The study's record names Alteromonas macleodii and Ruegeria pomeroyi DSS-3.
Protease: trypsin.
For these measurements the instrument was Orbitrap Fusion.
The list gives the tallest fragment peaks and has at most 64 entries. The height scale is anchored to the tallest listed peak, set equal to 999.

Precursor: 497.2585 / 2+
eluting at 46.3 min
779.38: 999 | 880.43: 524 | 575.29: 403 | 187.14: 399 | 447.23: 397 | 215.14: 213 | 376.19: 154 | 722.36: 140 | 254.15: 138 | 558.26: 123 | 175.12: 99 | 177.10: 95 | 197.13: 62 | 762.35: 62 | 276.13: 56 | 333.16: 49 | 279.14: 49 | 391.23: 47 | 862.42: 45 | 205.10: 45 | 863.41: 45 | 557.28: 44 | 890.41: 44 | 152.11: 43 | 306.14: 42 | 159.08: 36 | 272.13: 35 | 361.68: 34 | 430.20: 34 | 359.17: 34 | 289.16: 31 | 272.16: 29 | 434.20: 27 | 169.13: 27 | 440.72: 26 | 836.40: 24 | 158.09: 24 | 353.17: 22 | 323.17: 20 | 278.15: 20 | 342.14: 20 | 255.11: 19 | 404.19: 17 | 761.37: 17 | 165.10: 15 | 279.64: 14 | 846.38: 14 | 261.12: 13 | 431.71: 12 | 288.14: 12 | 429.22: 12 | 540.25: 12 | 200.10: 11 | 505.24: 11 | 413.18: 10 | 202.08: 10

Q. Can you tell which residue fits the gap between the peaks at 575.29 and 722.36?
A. That is a gap of 147.07, so it matches phenylalanine (F) (residue mass 147.07).

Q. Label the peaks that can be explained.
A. y7 = 779.38; y8 = 880.43; y5 = 575.29; a2 = 187.14; y4 = 447.23; b2 = 215.14; y3 = 376.19; y6 = 722.36; b3-H2O = 254.15; y5-NH3 = 558.26; y1 = 175.12; internal-GF-CO = 177.10; b2-H2O = 197.13; y7-NH3 = 762.35; internal-FQ = 276.13; internal-GFQ = 333.16; y5-H2O++ = 279.14; y8-H2O = 862.42; internal-GF = 205.10; y8-NH3 = 863.41; y5-H2O = 557.28; internal-TGF = 306.14; internal-TG = 159.08; y2-NH3 = 272.13; y6++ = 361.68; y4-NH3 = 430.20; y3-NH3 = 359.17; y2 = 289.16; b3 = 272.16; internal-TGFQ = 434.20; y8++ = 440.72; y1-NH3 = 158.09; y6-NH3++ = 353.17; internal-GFQA = 404.19; y7-H2O = 761.37; y8-H2O++ = 431.71; internal-TGF-H2O = 288.14; y4-H2O = 429.22; internal-QA = 200.10; internal-SN = 202.08

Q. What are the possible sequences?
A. ITGFQASNR
Probability: 0.99
Competing matches: none

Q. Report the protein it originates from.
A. Outer membrane protein, 28Kda (omp28, Q5LTI5, Ruegeria pomeroyi), residues 107 to 115.

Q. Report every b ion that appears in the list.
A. b2 and b3.

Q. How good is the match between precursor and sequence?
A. The deviation from the calculated m/z of 497.2592 is -1.5 ppm.

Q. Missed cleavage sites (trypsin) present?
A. No site was missed.